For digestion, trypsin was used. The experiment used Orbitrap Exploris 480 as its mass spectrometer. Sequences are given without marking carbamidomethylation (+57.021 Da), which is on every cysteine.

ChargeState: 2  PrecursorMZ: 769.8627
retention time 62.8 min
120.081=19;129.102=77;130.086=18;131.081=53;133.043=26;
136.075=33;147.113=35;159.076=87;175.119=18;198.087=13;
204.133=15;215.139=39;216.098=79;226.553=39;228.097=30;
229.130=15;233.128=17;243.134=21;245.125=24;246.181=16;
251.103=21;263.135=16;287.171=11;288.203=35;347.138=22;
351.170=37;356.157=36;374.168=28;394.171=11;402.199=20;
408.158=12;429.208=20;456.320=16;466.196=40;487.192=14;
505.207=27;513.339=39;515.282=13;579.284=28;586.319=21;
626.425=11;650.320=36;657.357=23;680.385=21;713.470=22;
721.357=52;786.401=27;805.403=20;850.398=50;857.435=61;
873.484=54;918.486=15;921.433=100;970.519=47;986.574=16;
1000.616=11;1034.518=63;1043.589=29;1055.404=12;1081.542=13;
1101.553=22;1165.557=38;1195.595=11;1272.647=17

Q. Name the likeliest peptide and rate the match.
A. SASQMLAEAALDM[+15.9949]GK 99%

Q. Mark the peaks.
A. y9 = 921.433; b2 = 159.076; int. SQ = 216.098; y1-H2O = 129.102; y10 = 1034.518; y9-CH4SO = 857.435; a2 = 131.081; y7 = 721.357; y8 = 850.398; y10-CH4SO = 970.519; y4 = 466.196; y11 = 1165.557; y3 = 351.170; b4-H2O = 356.157; y6 = 650.320; y1 = 147.113; b3-H2O = 228.097; b4 = 374.168; y5 = 579.284; b5 = 505.207; y8-CH4SO = 786.401; y7-CH4SO = 657.357; int. SQM = 347.138; y11-CH4SO = 1101.553; y6-CH4SO = 586.319; y4-CH4SO = 402.199; y1-NH3 = 130.086; y2 = 204.133; b5-H2O = 487.192; y5-CH4SO = 515.282; int. SQ-H2O = 198.087; y3-CH4SO = 287.171

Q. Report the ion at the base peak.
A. Ion: y9. m/z: 921.433. Corresponds to the last 9 residues (AEAALDMGK), charge 1+.